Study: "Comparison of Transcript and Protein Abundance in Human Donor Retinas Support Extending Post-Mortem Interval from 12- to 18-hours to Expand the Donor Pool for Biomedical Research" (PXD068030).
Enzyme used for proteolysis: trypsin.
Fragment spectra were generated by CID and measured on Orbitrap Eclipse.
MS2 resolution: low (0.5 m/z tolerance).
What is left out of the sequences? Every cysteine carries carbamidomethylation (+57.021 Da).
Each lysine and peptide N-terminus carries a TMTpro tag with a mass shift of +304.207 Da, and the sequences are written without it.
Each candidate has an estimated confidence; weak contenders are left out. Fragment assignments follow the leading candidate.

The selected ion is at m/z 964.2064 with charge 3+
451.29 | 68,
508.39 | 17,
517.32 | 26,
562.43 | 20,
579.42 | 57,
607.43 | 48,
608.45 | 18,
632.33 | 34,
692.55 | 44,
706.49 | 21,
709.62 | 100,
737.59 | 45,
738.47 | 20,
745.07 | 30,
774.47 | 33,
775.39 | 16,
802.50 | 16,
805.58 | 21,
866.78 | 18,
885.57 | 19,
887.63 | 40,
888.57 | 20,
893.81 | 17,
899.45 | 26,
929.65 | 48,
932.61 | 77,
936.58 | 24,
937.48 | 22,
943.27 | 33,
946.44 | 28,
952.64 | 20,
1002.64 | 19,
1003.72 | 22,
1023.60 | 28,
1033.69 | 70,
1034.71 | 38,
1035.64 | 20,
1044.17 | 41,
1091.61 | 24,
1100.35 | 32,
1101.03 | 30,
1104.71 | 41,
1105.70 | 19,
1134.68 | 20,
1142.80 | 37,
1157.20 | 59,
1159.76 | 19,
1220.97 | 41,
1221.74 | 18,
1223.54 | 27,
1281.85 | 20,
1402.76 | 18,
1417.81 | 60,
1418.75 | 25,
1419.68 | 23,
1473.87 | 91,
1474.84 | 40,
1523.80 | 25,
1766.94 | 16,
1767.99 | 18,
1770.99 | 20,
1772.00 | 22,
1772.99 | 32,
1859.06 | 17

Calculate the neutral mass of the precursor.
Result 2889.597 Da; calc: (m/z − 1.00728) × 3.

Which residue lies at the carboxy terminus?
K, that is, lysine.

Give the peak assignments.
y1 451.29; y3 607.43; y4 706.49; y6 936.58; y7 1033.69; y7(2+) 517.32; y8 1104.71; y11 1417.81; y11(2+) 709.62; y12(2+) 745.07; y13(2+) 802.50; y14(2+) 866.78; y17(2+) 1002.64; b5 774.47; b6 887.63; b9 1159.76; b11 1402.76; b12 1473.87; b12(2+) 737.59; b16(2+) 929.65; b20(2+) 1142.80; b22(2+) 1220.97; y3 iso1 608.45; b5 iso1 775.39; b6 iso1 888.57; y7 iso1 1034.71; y8 iso1 1105.70; y11 iso1 1418.75; b12 iso1 1474.84

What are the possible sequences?
SLVAVINSAQDAPSEAPTEVGVK
Certainty: confident, 99%
Could also be: -

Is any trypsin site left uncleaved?
Missed cleavages: none.